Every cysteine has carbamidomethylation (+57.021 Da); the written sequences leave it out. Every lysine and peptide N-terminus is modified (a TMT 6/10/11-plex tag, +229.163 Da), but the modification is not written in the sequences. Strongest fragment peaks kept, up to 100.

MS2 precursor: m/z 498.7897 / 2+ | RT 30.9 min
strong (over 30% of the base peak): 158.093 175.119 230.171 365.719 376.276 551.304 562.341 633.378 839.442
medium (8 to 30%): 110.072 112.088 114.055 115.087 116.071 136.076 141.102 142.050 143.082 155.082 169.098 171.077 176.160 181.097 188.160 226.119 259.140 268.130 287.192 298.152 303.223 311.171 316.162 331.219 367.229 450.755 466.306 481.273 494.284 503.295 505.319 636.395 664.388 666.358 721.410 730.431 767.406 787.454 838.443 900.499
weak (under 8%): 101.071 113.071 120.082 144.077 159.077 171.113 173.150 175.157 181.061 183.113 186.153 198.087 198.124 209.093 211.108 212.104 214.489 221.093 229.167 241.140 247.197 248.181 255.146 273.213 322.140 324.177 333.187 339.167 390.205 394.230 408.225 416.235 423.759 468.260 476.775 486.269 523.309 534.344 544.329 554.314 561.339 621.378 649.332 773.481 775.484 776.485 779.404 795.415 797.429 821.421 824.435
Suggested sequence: TYGLGTR (0.99)
Modifications: only the fixed ones
Elemental formula: C41[13C]4H74N11[15N]O13
Monoisotopic mass: 995.5603 Da
Precursor mass error: +4.6 ppm
From protein: Leucine--tRNA ligase, cytoplasmic (Lars1, Q8BMJ2)
Position in protein: 578-584
Protein's organism: Mus musculus
Observed mass: 995.565 Da
Ions assigned: {"imm R-NH3": 112.088, "imm Y": 136.076, "y1-NH3": 158.093, "y1": 175.119, "tag ion": 230.171, "y2-NH3": 259.140, "a1": 303.223, "y3-NH3": 316.162, "b1": 331.219, "y3": 333.187, "y5-NH3": 486.269, "b2": 494.284, "y5": 503.295, "a3": 523.309, "b3": 551.304, "a4": 636.395, "y6-NH3": 649.332, "b4": 664.388, "y6": 666.358, "b5": 721.410}

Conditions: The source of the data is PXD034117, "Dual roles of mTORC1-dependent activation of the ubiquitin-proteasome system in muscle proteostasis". Sampled organism(s): Mus musculus. Experimental condition: material: skeletal muscle. Proteolysis was carried out with trypsin. Data were collected on Q Exactive HF.